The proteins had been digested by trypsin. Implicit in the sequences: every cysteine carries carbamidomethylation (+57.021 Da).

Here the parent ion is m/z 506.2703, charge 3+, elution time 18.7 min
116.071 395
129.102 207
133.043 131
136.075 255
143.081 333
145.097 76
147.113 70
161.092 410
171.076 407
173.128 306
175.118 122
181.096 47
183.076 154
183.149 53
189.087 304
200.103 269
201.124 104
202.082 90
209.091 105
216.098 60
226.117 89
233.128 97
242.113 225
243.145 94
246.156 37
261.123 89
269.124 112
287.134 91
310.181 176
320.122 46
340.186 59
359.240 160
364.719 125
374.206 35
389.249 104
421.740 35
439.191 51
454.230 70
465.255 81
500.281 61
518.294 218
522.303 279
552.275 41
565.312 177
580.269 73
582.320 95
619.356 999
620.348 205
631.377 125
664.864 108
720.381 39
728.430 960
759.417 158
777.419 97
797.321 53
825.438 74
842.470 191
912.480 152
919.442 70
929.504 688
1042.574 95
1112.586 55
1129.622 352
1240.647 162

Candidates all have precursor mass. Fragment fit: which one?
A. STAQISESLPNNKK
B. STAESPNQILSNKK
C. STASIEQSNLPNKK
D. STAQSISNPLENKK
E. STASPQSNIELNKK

D, STAQSISNPLENKK. Matching the b and y ions to the spectrum gives 8 for A, 4 for B, 4 for C, 14 for D and 5 for E.

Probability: 99%
Marked peaks: 129.10 (y1-H2O); 147.11 (y1); 161.09 (a2); 171.08 (b2-H2O); 173.13 (int. SI-CO); 189.09 (b2); 200.10 (int. AQ); 201.12 (int. SI); 202.08 (int. SN); 216.10 (int. QS); 242.11 (b3-H2O); 243.15 (int. NK); 269.12 (int. AQS-H2O); 287.13 (int. AQS); 340.19 (int. PLE); 364.72 (y6 2+); 389.25 (y3); 421.74 (y7 2+); 454.23 (int. NPLE); 465.26 (y8 2+); 500.28 (y4-H2O); 518.29 (y4); 565.31 (y10 2+); 631.38 (y5); 664.86 (y12 2+); 728.43 (y6); 842.47 (y7); 912.48 (y8-NH3); 929.50 (y8); 1112.59 (y10-NH3); 1129.62 (y10); 1240.65 (y11-NH3)